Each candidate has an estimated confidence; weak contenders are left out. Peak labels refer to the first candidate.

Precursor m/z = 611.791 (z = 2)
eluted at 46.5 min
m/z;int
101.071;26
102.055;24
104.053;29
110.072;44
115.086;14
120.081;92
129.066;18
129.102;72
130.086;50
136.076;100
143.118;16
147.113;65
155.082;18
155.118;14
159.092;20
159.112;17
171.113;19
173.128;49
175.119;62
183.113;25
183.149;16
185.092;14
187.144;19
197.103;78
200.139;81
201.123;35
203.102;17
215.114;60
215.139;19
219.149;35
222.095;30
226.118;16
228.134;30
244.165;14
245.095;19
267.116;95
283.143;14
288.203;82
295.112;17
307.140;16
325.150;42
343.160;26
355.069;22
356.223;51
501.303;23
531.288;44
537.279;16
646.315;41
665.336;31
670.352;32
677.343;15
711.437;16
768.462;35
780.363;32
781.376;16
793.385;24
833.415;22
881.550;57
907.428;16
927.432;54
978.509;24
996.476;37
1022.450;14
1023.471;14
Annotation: y1 at 175.119 | y2 at 288.203 | y5 at 531.288 | y6 at 646.315 | y7 at 793.385 | y8 at 907.428 | y9 at 1022.450 | b2 at 201.123 | b2-H2O at 183.113 | a2 at 173.128 | imm(F) at 120.081
Potential peptides: {"LSDNFN[Deamidated]GADLR": 0.99}
Modified residues: deamidation on N6 | Matched intensity: 22% | Precursor neutral mass: 1221.567 Da

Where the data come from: Material from Drosophila melanogaster was analysed. The protease used was trypsin. Which instrument and fragmentation? Q Exactive and HCD.